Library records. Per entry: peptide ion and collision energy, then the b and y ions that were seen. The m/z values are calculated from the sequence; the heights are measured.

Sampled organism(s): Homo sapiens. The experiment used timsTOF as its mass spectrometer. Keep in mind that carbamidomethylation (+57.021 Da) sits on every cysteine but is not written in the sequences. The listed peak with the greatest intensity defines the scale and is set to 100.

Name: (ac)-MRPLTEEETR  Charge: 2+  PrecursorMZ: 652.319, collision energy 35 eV
	1028.472 (I=81) <b8>
	974.479 (I=56) <y8>
	877.426 (I=68) <y7>
	534.252 (I=47) <y4>
	276.167 (I=100) <y2>

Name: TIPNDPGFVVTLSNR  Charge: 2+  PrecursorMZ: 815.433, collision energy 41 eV
	1415.728 (I=36) <y13>
	1318.675 (I=15) <y12>
	1204.632 (I=14) <y11>
	1089.605 (I=74) <y10>
	992.552 (I=45) <y9>
	935.531 (I=48) <y8>
	788.462 (I=40) <y7>
	689.394 (I=61) <y6>
	590.326 (I=50) <y5>
	541.262 (I=38) <b5>
	489.278 (I=35) <y4>
	376.194 (I=100) <y3>
	289.162 (I=8) <y2>

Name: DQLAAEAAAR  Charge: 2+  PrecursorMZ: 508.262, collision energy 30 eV
	772.431 (I=39) <y8>
	699.331 (I=55) <b7>
	659.347 (I=92) <y7>
	588.310 (I=100) <y6>
	517.273 (I=48) <y5>
	388.230 (I=49) <y4>
	357.177 (I=47) <b3>

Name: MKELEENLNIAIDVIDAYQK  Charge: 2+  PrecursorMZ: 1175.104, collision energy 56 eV
	1362.726 (I=91) <y12>
	1214.609 (I=100) <b10>
	1135.599 (I=34) <y10>
	987.482 (I=49) <b8>
	951.478 (I=60) <y8>
	760.355 (I=99) <b6>
	737.383 (I=45) <y6>
	631.312 (I=88) <b5>
	624.299 (I=48) <y5>
	438.235 (I=75) <y3>
	275.171 (I=70) <y2>

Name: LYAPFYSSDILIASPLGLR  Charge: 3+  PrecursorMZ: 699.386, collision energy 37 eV
	1254.742 (I=73) <y12>
	1167.710 (I=7) <y11>
	842.408 (I=57) <b7>
	826.515 (I=22) <y8>
	713.430 (I=100) <y7>
	642.393 (I=40) <y6>
	592.313 (I=30) <b5>
	555.361 (I=59) <y5>
	458.309 (I=74) <y4>
	277.155 (I=58) <b2>

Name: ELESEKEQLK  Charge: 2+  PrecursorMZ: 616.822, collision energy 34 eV
	1086.531 (I=97) <b9>
	990.510 (I=19) <y8>
	861.468 (I=44) <y7>
	774.436 (I=56) <y6>
	645.393 (I=39) <y5>
	517.298 (I=100) <y4>

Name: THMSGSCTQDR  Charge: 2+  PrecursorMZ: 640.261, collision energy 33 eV
	1105.404 (I=7) <b10>
	1041.409 (I=93) <y9>
	910.368 (I=56) <y8>
	823.336 (I=7) <y7>
	766.315 (I=24) <y6>
	679.283 (I=36) <y5>
	601.240 (I=56) <b6>
	514.208 (I=38) <b5>
	457.186 (I=15) <b4>
	370.154 (I=25) <b3>
	239.114 (I=100) <b2>

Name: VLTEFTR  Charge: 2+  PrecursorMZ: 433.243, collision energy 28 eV
	766.409 (I=19) <y6>
	653.325 (I=100) <y5>
	552.278 (I=21) <y4>
	443.250 (I=15) <b4>
	423.235 (I=26) <y3>
	276.167 (I=16) <y2>